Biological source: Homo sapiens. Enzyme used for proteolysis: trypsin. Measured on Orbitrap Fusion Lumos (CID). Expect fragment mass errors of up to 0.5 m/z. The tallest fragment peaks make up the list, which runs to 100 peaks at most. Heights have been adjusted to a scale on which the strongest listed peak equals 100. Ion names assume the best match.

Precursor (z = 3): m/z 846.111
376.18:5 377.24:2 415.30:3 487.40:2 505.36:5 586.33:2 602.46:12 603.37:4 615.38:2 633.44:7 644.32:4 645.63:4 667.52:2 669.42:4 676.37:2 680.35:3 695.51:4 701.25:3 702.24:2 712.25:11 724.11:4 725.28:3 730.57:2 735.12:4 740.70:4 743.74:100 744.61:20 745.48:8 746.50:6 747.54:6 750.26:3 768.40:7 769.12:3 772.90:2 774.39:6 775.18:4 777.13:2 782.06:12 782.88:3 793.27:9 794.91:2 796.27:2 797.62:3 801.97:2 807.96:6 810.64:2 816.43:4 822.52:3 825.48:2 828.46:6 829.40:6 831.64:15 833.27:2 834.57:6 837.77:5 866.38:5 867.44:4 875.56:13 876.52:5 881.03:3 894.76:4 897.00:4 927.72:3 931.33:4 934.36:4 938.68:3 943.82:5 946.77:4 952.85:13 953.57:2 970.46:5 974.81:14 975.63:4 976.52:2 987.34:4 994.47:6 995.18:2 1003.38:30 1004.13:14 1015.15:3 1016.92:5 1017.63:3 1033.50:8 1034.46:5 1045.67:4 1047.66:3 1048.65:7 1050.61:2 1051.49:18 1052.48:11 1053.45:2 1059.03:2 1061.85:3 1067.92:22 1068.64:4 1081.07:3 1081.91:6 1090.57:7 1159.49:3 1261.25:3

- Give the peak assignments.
  505.36 [y2 +EK[TMT6plex]] | 633.44 [y3 +Q] | 875.56 [y5 +EL] | 743.74 [y9^2] | 793.27 [y10^2 +V] | 974.81 [y13^2 +SEM[Oxidation]] | 1003.38 [y14^2 +G] | 1067.92 [y15^2 +E] | 712.25 [y15^3] | 676.37 [b7] | 1051.49 [b10 +EM[Oxidation]V] | 782.06 [b13^2 +PGK[TMT6plex]] | 831.64 [b14^2 +V] | 952.85 [b16^2 +EL] | 487.40 [y2-18] | 876.52 [y5 iso1] | 1052.48 [b10 iso1]

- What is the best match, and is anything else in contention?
  DTSVEGSEM[Oxidation]VPGK[TMT6plex]VELQEK[TMT6plex]
Match confidence: confident, 99%
Also possible: none found

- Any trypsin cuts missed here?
  The count is 1, after K13.

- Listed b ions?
  b7, b10, b13, b14 and b16.

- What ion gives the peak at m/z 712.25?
  The signal at m/z 712.25 corresponds to y15^3, namely the last 15 residues (EGSEMVPGKVELQEK), charge 3+.